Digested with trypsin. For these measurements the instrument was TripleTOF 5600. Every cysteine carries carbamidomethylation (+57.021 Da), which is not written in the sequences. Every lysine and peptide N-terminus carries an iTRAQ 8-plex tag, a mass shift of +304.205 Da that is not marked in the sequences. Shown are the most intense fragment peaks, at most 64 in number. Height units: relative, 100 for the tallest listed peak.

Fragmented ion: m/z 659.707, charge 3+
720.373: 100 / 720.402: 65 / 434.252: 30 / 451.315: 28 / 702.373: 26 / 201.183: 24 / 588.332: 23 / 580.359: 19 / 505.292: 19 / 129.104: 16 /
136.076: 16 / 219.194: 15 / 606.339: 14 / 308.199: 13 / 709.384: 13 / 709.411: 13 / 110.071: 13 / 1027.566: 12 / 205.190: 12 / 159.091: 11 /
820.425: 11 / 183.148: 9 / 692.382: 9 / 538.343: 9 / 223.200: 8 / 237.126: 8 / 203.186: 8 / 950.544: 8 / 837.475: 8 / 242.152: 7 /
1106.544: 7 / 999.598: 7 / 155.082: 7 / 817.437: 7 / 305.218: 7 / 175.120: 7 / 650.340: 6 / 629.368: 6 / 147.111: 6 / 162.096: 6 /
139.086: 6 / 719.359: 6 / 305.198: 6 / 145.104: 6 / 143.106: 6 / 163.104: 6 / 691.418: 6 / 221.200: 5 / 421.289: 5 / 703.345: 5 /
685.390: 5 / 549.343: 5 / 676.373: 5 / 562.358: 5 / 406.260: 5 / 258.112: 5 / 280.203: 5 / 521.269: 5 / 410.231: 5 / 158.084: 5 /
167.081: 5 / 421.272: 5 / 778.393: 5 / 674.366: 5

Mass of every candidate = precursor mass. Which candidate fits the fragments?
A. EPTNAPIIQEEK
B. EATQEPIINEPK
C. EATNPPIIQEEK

C. Ion types: b and y; matched: 8 for A, 4 for B and 12 for C.

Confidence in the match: 99%
Fragment matches: 451.315 -> y1, 580.359 -> y2, 709.411 -> y3, 837.475 -> y4, 950.544 -> y5, 629.368 -> y8^2+, 434.252 -> b1, 505.292 -> b2, 606.339 -> b3, 720.373 -> b4, 817.437 -> b5, 1027.566 -> b7, 562.358 -> y2-H2O, 692.382 -> y3-NH3, 820.425 -> y4-NH3, 410.231 -> y4-H2O^2+, 588.332 -> b3-H2O, 702.373 -> b4-H2O, 703.345 -> b4-NH3, 406.260 -> a1, 308.199 -> int PPI